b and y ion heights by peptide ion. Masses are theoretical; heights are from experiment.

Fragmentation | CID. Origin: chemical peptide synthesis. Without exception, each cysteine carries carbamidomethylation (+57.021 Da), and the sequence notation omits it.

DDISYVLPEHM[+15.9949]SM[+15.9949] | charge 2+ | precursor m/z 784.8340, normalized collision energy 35
344.145,1%(b3) 400.121,1%(y3) 431.177,2%(b4) 488.217,1%(y8^2) 537.180,4%(y4) 569.749,2%(y9^2) 594.241,3%(b5) 613.265,3%(y10^2) 658.795,2%(b11^2) 666.222,6%(y5)
669.807,12%(y11^2) 693.309,28%(b6) 702.311,4%(b12^2) 727.321,9%(y12^2) 763.275,100%(y6) 806.393,22%(b7) 876.359,38%(y7) 903.446,2%(b8) 975.427,17%(y8) 1032.488,1%(b9)
1138.491,5%(y9) 1225.523,4%(y10) 1403.615,2%(b12)

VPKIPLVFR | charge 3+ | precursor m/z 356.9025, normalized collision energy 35
175.119,4%(y1) 197.128,2%(b2) 211.132,4%(y3^2) 268.184,8%(b5^2) 316.200,6%(y5^2) 322.187,21%(y2) 324.726,28%(b6^2) 325.223,7%(b3) 372.742,4%(y6^2) 374.260,9%(b7^2)
421.256,35%(y3) 436.789,12%(y7^2) 438.307,5%(b4) 485.316,100%(y8^2) 534.340,3%(y4) 535.360,3%(b5) 631.393,4%(y5) 648.444,4%(b6) 744.477,2%(y6)

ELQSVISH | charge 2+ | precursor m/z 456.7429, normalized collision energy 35
156.077,11%(y1) 243.134,41%(b2) 335.680,14%(y6^2) 356.193,100%(y3) 371.193,4%(b3) 392.222,2%(y7^2) 542.293,46%(y5) 557.293,4%(b5) 670.352,13%(y6)

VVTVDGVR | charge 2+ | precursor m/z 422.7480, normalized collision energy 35
199.144,32%(b2) 300.192,6%(b3) 323.680,5%(y6^2) 331.209,4%(y3) 399.260,2%(b4) 446.236,11%(y4) 514.287,2%(b5) 545.304,10%(y5) 646.352,100%(y6) 745.420,1%(y7)

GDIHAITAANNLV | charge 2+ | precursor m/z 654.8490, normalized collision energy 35
231.170,1%(y2) 459.256,4%(y4) 494.236,1%(b5) 530.293,8%(y5) 539.767,23%(b11^2) 568.825,3%(y11^2) 596.309,100%(b12^2) 601.330,5%(y6) 607.320,16%(b6) 626.338,6%(y12^2)
702.378,10%(y7) 708.367,5%(b7) 779.405,7%(b8) 850.442,12%(b9) 964.485,5%(b10) 1078.528,7%(b11)

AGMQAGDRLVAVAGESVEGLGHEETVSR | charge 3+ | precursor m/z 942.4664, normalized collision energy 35
361.219,1%(y3) 388.165,1%(b4) 429.209,4%(y7^2) 457.720,3%(y8^2) 462.267,3%(y4) 500.256,2%(b10^2) 514.262,1%(y9^2) 535.774,5%(b11^2) 542.773,8%(y10^2) 585.308,3%(b12^2)
591.310,7%(y5) 607.294,4%(y11^2) 620.827,4%(b13^2) 631.250,2%(b7) 649.338,2%(b14^2) 656.828,3%(y12^2) 700.344,6%(y13^2) 713.859,2%(b15^2) 720.352,10%(y6) 757.375,1%(b16^2)
764.866,3%(y14^2) 787.352,3%(b8) 793.376,6%(y15^2) 806.909,3%(b17^2) 828.895,11%(y16^2) 857.411,12%(y7) 871.431,4%(b18^2) 878.429,4%(y17^2) 900.436,10%(b9) 913.948,3%(y18^2)
914.433,39%(y8) 956.483,4%(b20^2) 963.482,2%(y19^2) 999.504,10%(b10) 1020.024,2%(y20^2) 1027.517,5%(y9) 1053.523,7%(b22^2) 1070.541,9%(b11) 1084.538,19%(y10) 1098.074,100%(y21^2)
1118.045,8%(b23^2) 1155.588,7%(y22^2) 1169.609,16%(b12) 1182.566,8%(b24^2) 1184.099,4%(y23^2) 1213.581,17%(y11) 1219.617,6%(y24^2) 1233.090,3%(b25^2) 1240.647,8%(b13) 1282.624,5%(b26^2)
1283.646,5%(y25^2) 1297.668,6%(b14) 1312.649,7%(y12) 1326.140,3%(b27^2) 1349.167,1%(y26^2) 1399.681,5%(y13) 1426.711,4%(b15) 1513.743,2%(b16) 1585.745,2%(y15) 1612.811,2%(b17)
1656.782,2%(y16) 1741.854,3%(b18) 1798.875,1%(b19) 1911.959,1%(b20)

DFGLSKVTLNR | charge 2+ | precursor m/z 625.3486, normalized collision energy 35
263.103,9%(b2) 289.162,2%(y2) 301.685,1%(y5^2) 320.124,26%(b3) 365.732,2%(y6^2) 402.246,6%(y3) 409.248,4%(y7^2) 433.208,5%(b4) 465.790,5%(y8^2) 494.301,31%(y9^2)
503.294,30%(y4) 520.240,6%(b5) 567.835,100%(y10^2) 602.362,39%(y5) 648.335,1%(b6) 730.457,22%(y6) 747.404,9%(b7) 817.489,52%(y7) 848.451,2%(b8) 930.573,3%(y8)
961.535,2%(b9) 987.595,8%(y9) 1075.578,1%(b10)

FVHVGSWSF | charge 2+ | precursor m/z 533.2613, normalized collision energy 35
166.086,26%(y1) 247.144,3%(b2) 253.118,39%(y2) 384.203,19%(b3) 407.206,3%(b7^2) 410.193,3%(y7^2) 439.198,9%(y3) 450.722,40%(b8^2) 459.727,3%(y8^2) 483.271,16%(b4)
526.230,2%(y4) 540.293,4%(b5) 583.251,5%(y5) 627.325,15%(b6) 682.320,14%(y6) 813.404,62%(b7) 819.378,14%(y7) 900.436,100%(b8) 918.447,9%(y8)